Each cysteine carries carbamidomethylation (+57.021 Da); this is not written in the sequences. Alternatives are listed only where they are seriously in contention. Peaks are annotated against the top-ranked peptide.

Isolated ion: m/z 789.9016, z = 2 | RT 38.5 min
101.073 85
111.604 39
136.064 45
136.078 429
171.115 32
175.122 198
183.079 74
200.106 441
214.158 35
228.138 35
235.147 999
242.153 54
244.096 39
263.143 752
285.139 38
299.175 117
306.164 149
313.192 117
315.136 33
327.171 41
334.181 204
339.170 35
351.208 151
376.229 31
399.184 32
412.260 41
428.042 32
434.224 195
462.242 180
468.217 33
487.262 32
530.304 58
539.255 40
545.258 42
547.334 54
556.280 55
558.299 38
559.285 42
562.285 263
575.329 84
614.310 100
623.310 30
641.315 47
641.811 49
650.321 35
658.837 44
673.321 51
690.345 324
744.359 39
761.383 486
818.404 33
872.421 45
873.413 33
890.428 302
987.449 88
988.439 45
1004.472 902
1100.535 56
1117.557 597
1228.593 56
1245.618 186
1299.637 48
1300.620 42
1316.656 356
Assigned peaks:
175.122	y1 +R
306.164	y2 +M
434.224	y3 +Q
562.285	y4 +Q
690.345	y5 +Q
761.383	y6 +A
890.428	y7 +E
1004.472	y8 +N
1117.557	y9 +L
559.285	y9++
1245.618	y10 +Q
623.310	y10++
1316.656	y11 +A
658.837	y11++
263.143	b2 +YV
334.181	b3 +A
462.242	b4 +Q
575.329	b5 +L
545.258	y4-NH3
673.321	y5-NH3
744.359	y6-NH3
987.449	y8-NH3
1100.535	y9-NH3
1228.593	y10-NH3
614.310	y10-H2O++
1299.637	y11-NH3
650.321	y11-NH3++
558.299	b5-NH3
872.421	b8-NH3
235.147	a2
547.334	a5
171.115	internal-VA
200.106	internal-AQ
214.158	internal-QL-CO
228.138	internal-LN
242.153	internal-QL
244.096	internal-NE
299.175	internal-VAQ
313.192	internal-AQL
315.136	internal-NEA
412.260	internal-VAQL
101.073	immonium Q
136.078	immonium Y
Candidates:
1. YVAQLNEAQQQMR, probability 99%
Monoisotopic mass: 1577.7620 Da | Precursor mass error: +16.9 ppm | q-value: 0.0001 | Residues whose order the peaks leave open: Y1-V2

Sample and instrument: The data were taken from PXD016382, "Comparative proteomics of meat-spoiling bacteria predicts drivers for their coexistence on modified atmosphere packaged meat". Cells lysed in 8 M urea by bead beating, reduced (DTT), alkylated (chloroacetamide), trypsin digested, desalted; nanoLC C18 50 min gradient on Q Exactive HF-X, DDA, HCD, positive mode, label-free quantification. Experimental condition: material: bacterial cells; medium: meat simulation medium; time: exponential growth phase. Proteins were digested with trypsin. Measured on Q Exactive HF-X (HCD).